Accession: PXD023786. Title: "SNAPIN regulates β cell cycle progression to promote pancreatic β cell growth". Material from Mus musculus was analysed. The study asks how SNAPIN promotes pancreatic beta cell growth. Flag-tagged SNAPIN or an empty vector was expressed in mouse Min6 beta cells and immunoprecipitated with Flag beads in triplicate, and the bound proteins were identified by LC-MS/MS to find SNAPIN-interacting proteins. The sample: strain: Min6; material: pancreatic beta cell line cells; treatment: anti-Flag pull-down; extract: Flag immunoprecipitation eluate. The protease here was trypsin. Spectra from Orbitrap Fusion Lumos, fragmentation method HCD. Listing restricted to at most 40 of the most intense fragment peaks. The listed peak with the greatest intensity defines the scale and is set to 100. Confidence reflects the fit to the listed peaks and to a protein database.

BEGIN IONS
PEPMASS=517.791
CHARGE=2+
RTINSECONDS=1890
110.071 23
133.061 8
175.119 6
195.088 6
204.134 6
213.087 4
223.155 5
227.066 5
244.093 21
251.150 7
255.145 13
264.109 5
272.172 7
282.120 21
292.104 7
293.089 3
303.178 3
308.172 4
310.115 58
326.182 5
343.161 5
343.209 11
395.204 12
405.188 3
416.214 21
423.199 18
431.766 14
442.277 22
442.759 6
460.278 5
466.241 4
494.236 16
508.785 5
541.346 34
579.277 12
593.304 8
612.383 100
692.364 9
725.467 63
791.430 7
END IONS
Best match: RVSVDVFGR (low); or TMRRFAPR (very low); or RVSVVDFGR (very low)
Marked peaks, taking the likeliest candidate: 175.119 [y(1)] | 326.182 [b(3)-NH3] | 343.209 [b(3)] | 442.277 [b(4)] | 508.785 [precursor-H2O++] | 593.304 [y(5)]
Another precursor seems to contribute: DQVIYPDGK (2+), giving 204.134 [y(2)] | 244.093 [b(2)] | 343.161 [b(3)] | 416.214 [y(4)] | 579.277 [y(5)] | 692.364 [y(6)] | 791.430 [y(7)]